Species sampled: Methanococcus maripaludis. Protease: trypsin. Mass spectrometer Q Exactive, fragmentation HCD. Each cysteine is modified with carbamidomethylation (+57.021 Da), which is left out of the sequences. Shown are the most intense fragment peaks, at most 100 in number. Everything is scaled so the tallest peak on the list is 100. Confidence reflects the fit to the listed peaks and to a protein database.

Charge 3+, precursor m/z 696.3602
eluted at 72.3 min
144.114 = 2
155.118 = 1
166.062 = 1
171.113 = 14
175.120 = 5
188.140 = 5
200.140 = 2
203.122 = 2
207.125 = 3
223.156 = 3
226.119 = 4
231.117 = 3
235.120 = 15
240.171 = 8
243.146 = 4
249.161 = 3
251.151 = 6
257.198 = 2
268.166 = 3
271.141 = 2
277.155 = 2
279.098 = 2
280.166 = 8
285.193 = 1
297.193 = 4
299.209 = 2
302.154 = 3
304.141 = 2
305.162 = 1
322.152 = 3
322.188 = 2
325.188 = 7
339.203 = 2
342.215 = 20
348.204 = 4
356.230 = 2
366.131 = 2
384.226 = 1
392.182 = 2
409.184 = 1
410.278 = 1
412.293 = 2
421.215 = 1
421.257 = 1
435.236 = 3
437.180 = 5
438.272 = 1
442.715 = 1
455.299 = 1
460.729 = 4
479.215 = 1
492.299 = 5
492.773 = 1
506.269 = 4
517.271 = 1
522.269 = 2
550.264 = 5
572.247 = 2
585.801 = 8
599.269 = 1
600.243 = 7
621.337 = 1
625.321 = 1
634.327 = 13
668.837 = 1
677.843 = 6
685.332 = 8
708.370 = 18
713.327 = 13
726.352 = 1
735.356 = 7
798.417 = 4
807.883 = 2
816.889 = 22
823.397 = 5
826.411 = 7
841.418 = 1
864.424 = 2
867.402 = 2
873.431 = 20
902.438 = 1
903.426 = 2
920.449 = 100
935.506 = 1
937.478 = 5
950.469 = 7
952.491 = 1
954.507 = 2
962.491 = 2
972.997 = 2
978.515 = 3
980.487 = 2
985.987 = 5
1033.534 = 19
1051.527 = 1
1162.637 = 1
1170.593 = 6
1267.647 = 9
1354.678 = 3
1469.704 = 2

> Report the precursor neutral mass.
The calculation (m/z − 1.00728) × 3 returns 2086.059 Da.

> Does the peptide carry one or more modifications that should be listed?
Yes, this peptide has carbamylation on K3.

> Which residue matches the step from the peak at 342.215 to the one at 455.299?
The gap comes to 113.084. The residue that fits is leucine or isoleucine (L/I), residue mass 113.084.

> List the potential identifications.
VAK[+43.0058]LYDSPHLPDSEAVFR
Confidence: probable, 85%
Alternatives: none

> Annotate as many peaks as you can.
920.449 y8; 816.889 y14 2+; 342.215 b3; 873.431 y15 2+; 1033.534 y9; 708.370 y6; 235.120 int(PH); 171.113 b2; 634.327 y11 2+; 1267.647 y11; 585.801 y10 2+; 325.188 b3-NH3; 735.356 y13 2+; 950.469 y16-NH3 2+; 1170.593 y10; 677.843 y12 2+; 251.151 int(HL); 492.299 y4; 823.397 y7; 437.180 int(DSPH); 175.120 y1; 985.987 y17-NH3 2+; 348.204 int(PHL); 460.729 y8 2+; 243.146 int(AK[+43.0058]); 249.161 int(LY-CO); 223.156 int(HL-CO); 322.152 int(SPH); 207.125 int(PH-CO); 435.236 int(SPHL); 1354.678 y12; 322.188 y2; 304.141 int(SPH-H2O); 807.883 y14-H2O 2+; 392.182 int(LYD); 277.155 int(LY); 1469.704 y13; 864.424 y15-H2O 2+; 366.131 int(YDS); 356.230 int(AK[+43.0058]L); 903.426 y8-NH3; 257.198 int(K[+43.0058]L-CO); 279.098 int(YD); 726.352 y13-H2O 2+; 421.257 y3; 668.837 y12-H2O 2+; 305.162 y2-NH3; 902.438 y8-H2O; 455.299 b4; 621.337 y5; 285.193 int(K[+43.0058]L); 517.271 y9 2+; 479.215 int(LYDS); 438.272 b4-NH3; 599.269 int(PDSEAV); 625.321 y11-H2O 2+

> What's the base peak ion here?
m/z: 920.449 | Ion: y8 | Description: the last 8 residues (PDSEAVFR), charge 1+

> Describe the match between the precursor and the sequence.
The theoretical m/z is 696.3567, which gives an error of +5.0 ppm.

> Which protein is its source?
DNA repair and recombination protein RadA (radA, P0CW58), residues 297 to 314.